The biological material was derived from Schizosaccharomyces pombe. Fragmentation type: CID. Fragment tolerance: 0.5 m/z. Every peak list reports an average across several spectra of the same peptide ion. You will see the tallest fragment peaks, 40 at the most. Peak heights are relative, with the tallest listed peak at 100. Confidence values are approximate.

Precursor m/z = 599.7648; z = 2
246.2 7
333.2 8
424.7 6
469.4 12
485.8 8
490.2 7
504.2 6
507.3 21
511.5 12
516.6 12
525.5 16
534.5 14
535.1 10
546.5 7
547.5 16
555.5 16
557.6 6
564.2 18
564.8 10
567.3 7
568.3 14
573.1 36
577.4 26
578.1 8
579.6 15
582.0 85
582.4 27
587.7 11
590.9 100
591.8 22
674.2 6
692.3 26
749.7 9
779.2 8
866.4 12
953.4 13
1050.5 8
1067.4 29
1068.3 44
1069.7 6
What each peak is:
* 246.2 = y2+ +NI
* 333.2 = y3+ +S
* 507.3 = y5+ +SS
* 504.2 = b4+
* 692.3 = b6+ +ST
* 779.2 = b7+ +S
* 866.4 = b8+ +S
* 953.4 = b9+ +S
* 1067.4 = b10+ +N
* 490.2 = y5-NH3+
* 674.2 = b6-H2O+
* 1050.5 = b10-NH3+
* 590.9 = parent-H2O++
Candidate peptides:
* YPQDSTSSSNI - 99%
Modified residues: none; Chemical formula: C49H75N13O22; Explained intensity: 35%